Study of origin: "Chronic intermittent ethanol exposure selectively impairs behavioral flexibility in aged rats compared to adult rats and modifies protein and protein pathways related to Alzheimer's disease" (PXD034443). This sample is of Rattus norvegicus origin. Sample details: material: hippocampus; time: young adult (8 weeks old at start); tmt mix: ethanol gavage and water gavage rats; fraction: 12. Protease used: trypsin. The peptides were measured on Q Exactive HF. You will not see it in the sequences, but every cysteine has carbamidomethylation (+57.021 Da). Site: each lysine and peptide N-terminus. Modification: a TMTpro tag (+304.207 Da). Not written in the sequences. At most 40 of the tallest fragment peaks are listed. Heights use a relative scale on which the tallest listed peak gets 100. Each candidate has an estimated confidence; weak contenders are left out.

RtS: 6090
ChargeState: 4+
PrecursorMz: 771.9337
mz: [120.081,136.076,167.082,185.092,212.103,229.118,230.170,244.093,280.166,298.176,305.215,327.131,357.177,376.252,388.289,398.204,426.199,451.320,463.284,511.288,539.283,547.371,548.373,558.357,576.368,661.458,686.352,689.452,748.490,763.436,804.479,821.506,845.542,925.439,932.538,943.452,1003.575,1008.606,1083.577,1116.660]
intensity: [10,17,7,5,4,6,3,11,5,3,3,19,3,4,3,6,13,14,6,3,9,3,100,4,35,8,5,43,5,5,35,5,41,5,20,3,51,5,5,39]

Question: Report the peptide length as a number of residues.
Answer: Peptide length = 23 residues.

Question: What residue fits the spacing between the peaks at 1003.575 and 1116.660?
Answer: Gap 113.085: leucine or isoleucine (L/I), residue mass 113.084.

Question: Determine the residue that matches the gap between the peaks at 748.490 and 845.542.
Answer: Gap: 97.052 | Match: proline (P) | Residue mass: 97.053

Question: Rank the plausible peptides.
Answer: {"ASLLDQALPNDVLFSSTYPSLPK": "confident, 99%"}

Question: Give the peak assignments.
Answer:
immonium F 120.081
immonium Y 136.076
PS-H2O internal 167.082
PS internal 185.092
PN internal 212.103
LD internal 229.118
DQ internal 244.093
PSL-H2O internal 280.166
PSL internal 298.176
intact tag 305.215
PND internal 327.131
LDQ internal 357.177
b1+ 376.252
PNDV internal 426.199
y1+ 451.320
b2+ 463.284
PNDVL internal 539.283
y2+ 548.373
b3-H2O+ 558.357
b3+ 576.368
y3+ 661.458
PNDVLF internal 686.352
b4+ 689.452
y4+ 748.490
y11-H2O++ 763.436
b5+ 804.479
y5+ 845.542
b6+ 932.538
b7+ 1003.575
y6+ 1008.606
b8+ 1116.660

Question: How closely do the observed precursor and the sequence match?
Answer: Calculation gives m/z 771.9333, hence an error of +0.5 ppm.

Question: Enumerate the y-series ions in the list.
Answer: y1, y2, y3, y4, y5 and y6.